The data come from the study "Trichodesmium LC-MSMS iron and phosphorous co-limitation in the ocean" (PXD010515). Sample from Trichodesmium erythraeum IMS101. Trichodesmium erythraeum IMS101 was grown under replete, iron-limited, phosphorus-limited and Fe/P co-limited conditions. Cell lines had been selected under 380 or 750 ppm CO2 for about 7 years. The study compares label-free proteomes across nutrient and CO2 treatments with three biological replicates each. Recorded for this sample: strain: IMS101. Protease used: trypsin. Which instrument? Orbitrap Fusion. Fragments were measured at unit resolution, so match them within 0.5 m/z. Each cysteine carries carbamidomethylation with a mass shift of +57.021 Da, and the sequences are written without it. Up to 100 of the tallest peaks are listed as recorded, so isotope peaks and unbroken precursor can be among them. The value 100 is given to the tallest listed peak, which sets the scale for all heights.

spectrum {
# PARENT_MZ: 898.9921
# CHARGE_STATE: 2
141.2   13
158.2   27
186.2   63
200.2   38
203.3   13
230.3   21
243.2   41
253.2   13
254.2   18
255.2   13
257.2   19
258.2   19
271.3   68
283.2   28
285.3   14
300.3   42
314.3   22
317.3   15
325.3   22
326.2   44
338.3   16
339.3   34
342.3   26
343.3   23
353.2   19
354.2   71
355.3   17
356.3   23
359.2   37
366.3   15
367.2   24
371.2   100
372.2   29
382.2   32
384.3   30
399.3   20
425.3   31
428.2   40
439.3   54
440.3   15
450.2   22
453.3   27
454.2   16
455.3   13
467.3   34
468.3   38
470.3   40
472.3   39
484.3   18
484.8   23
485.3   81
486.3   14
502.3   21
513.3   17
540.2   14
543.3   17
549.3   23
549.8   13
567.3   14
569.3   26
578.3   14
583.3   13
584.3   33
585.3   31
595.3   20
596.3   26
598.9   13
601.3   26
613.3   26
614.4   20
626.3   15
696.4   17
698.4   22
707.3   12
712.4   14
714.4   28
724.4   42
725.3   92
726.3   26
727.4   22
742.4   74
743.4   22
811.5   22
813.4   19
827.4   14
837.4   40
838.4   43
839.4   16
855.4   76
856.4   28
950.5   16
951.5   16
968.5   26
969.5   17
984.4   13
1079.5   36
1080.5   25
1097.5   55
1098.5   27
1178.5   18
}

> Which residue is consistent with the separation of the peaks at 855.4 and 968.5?
The distance between the peaks is 113.1, which fits the residue mass of leucine or isoleucine (L/I), 113.1.

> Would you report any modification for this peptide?
No, nothing to report.

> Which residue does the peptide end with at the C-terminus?
Leucine or isoleucine (L/I).

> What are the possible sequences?
QAAITQEILEVVGGANAL
Certainty: secure, 99%

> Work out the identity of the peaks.
b2: 200.2
y2: 203.3
a3: 243.2
b3-H2O: 253.2
b3-NH3: 254.2
b3: 271.3
y3: 317.3
a4: 356.3
b4-H2O: 366.3
b4-NH3: 367.2
b4: 384.3
b5-H2O: 467.3
b5-NH3: 468.3
y6-H2O: 484.3
b5: 485.3
b5 isotope: 486.3
y6: 502.3
y7-H2O: 583.3
b6-H2O: 595.3
b6-NH3: 596.3
y7: 601.3
b6: 613.3
a7: 714.4
b7-H2O: 724.4
b7-NH3: 725.3
b7-NH3 isotope: 726.3
b7: 742.4
b7 isotope: 743.4
y9-H2O: 811.5
a8: 827.4
b8-H2O: 837.4
b8-NH3: 838.4
b8-NH3 isotope: 839.4
b8: 855.4
b8 isotope: 856.4
b9-H2O: 950.5
b9: 968.5
b9 isotope: 969.5
b10-H2O: 1079.5
b10: 1097.5
b10 isotope: 1098.5

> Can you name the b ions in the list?
b2, b3, b4, b5, b6, b7, b8, b9 and b10.

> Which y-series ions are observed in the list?
y2, y3, y6 and y7.

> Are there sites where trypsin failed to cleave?
Count: 0.

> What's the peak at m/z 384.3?
At m/z 384.3: b4, corresponding to the first 4 residues (QAAI), charge 1+.